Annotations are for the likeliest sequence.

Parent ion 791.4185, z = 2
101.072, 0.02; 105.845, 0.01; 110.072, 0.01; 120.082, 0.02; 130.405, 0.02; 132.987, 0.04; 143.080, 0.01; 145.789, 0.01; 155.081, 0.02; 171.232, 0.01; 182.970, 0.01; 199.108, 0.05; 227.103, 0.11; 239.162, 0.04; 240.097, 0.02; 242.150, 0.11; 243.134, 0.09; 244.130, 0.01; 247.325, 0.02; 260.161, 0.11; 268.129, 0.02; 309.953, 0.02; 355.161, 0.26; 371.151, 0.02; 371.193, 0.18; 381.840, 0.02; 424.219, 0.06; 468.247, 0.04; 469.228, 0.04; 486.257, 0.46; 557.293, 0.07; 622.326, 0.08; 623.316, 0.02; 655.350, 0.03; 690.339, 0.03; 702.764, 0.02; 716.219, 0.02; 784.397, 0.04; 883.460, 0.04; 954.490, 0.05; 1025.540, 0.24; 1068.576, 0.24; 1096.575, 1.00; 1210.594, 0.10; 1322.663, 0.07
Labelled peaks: y(2) (260.161), y(4) (486.257), y(5) (557.293), b(2) (242.150), b(6) (655.350), b(7) (784.397), b(8) (883.460), b(9) (954.490), b(10) (1025.540), b(11) (1096.575), b(13) (1322.663), y(2)-NH3 (243.134), y(3)-H2O (371.193), y(4)-H2O (468.247), y(4)-NH3 (469.228), a(11) (1068.576), AA internal (143.080), PE-CO internal (199.108), PE internal (227.103), PEQ internal (355.161), Imm-Q (101.072)
Putative IDs: {"LQARADEVAAAPEQI": "99%"}
Chemical formula: C67H112N20O24 | Calculated monoisotopic mass: 1580.8158 Da | Error: +4.2 ppm | Matched intensity: 83% | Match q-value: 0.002 | Residues the ladder does not order: L1-Q2, A3-D6, P12-E13, Q14-I15

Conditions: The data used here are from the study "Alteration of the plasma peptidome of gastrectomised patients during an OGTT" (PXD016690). Sample organism: Homo sapiens. Proteolytic digestion was not part of the sample preparation. The instrument was Q Exactive.